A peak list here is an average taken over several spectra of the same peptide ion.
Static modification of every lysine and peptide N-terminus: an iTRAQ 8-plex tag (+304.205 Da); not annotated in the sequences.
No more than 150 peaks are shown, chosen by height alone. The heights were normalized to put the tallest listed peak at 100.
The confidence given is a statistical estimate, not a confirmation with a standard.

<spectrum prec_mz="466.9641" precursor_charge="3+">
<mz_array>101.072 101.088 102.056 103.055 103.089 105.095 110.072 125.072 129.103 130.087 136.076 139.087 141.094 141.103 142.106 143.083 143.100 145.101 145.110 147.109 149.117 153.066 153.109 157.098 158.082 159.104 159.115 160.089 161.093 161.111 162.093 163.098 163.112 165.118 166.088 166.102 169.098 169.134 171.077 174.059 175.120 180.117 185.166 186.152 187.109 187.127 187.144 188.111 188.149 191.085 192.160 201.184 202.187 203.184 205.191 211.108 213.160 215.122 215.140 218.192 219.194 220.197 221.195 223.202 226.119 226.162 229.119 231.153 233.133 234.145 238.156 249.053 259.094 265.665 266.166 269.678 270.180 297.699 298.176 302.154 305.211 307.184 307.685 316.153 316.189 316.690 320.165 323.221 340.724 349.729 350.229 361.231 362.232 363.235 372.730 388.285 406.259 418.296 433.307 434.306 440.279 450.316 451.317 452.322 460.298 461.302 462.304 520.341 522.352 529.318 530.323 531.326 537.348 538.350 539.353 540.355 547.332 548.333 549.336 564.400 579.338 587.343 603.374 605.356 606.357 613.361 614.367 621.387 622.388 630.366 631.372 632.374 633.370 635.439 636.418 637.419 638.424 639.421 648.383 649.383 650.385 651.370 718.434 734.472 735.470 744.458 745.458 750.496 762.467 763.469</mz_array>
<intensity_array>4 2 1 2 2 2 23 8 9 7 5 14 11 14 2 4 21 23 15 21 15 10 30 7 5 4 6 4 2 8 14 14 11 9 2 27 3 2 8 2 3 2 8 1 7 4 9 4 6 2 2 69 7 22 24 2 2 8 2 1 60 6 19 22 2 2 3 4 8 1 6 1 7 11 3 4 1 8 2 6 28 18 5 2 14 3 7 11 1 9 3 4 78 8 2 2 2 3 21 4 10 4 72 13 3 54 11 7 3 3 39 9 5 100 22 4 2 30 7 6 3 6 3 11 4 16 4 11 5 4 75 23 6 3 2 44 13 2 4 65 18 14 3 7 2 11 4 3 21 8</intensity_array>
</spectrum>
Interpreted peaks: 451.32 (y1 +K) | 226.16 (y1++) | 538.35 (y2 +S) | 269.68 (y2++) | 637.42 (y3 +V) | 750.50 (y4 +I) | 362.23 (b1 +G) | 461.30 (b2 +V) | 548.33 (b3 +S) | 649.38 (b4 +T) | 762.47 (b5 +I) | 530.32 (b3-H2O) | 631.37 (b4-H2O) | 744.46 (b5-H2O) | 433.31 (a2) | 520.34 (a3) | 621.39 (a4) | 734.47 (a5) | 159.12 (internal VS-CO) | 169.10 (internal VS-H2O) | 185.17 (internal IV-CO) | 187.11 (internal VS) | 187.14 (internal TI-CO) | 213.16 (internal IV) | 215.14 (internal TI) | 305.21 (intact tag) | 270.18 (y2++ M+1) | 363.24 (b1 M+1) | 434.31 (a2 M+1) | 452.32 (y1 M+1) | 462.30 (b2 M+1) | 531.33 (b3-H2O M+1) | 539.35 (y2 M+1) | 540.36 (y2 M+2) | 549.34 (b3 M+1) | 622.39 (a4 M+1) | 632.37 (b4-H2O M+1) | 633.37 (b4-H2O M+2) | 638.42 (y3 M+1) | 639.42 (y3 M+2) | 650.39 (b4 M+1) | 735.47 (a5 M+1) | 745.46 (b5-H2O M+1) | 763.47 (b5 M+1)
Peptide matches:
#1 GVSTIVSK [0.99]
Molecular formula: C48[13C]14H111N15[15N]2O18 | Theoretical neutral mass: 1397.8703 Da | Backbone bonds with an ion: 7 of 7 | Protein: Pantothenate synthetase (panC, P31663) | Location: 129-136 | Species: Escherichia coli | Order not shown by the fragments: none

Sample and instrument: The sample was prepared from Escherichia coli. Fragmentation = HCD.